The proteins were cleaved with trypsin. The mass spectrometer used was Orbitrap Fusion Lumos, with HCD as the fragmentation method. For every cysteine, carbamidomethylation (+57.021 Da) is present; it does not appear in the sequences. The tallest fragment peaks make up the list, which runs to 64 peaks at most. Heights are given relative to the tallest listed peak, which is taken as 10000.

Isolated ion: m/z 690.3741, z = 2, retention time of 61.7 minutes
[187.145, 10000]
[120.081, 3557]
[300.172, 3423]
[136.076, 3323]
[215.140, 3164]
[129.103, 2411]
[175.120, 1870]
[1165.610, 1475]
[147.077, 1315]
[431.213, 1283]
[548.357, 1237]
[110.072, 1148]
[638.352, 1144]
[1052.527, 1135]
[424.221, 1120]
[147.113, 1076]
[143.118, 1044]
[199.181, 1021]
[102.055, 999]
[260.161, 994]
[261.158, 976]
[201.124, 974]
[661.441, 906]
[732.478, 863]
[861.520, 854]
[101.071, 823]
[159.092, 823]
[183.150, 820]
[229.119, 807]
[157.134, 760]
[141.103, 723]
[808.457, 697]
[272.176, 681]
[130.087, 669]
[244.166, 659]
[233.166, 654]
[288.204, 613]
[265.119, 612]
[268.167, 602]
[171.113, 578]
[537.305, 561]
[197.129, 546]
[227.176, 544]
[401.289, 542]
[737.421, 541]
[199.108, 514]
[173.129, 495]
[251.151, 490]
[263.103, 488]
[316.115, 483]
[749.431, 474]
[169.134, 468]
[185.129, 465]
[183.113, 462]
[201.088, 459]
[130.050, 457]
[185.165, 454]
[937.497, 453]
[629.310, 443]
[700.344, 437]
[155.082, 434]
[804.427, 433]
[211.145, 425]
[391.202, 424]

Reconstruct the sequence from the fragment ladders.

The 2+ precursor at m/z 690.3741 corresponds to a neutral mass of 1378.734 Da.

For the y series, read from the C-terminus and start from water plus a proton (19.018):
y1 147.113: +128.095 = K
y2 261.158: +114.045 = N
y3 424.221: +163.063 = Y
y4 537.305: +113.084 = L/I
y5 638.352: +101.047 = T
y6 737.421: +99.069 = V
y7 808.457: +71.036 = A
y8 937.497: +129.040 = E
y9 1052.527: +115.030 = D
y10 1165.610: +113.083 = L/I
Spacing between the final y ion and MH+: 214.13 = a gap that fits L/I + T (order open)

Partial sequence: [gap 214.13]LDEAVTLYNK. L is written for L/I.

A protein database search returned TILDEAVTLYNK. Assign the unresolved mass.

TI accounts for the 214.13 gap (calc. 214.132).
Calculated mass 1378.734 Da; observed 1378.734 Da.

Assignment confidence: 99%
Ion assignments: imm. E = 102.055, y1-H2O = 129.103, y1-NH3 = 130.087, imm. Y = 136.076, y1 = 147.113, a2 = 187.145, b2-H2O = 197.129, b2 = 215.140, y2 = 261.158, int DEA = 316.115, y3 = 424.221, y4 = 537.305, y5 = 638.352, y6 = 737.421, y7 = 808.457, y8 = 937.497, y9 = 1052.527, y10 = 1165.610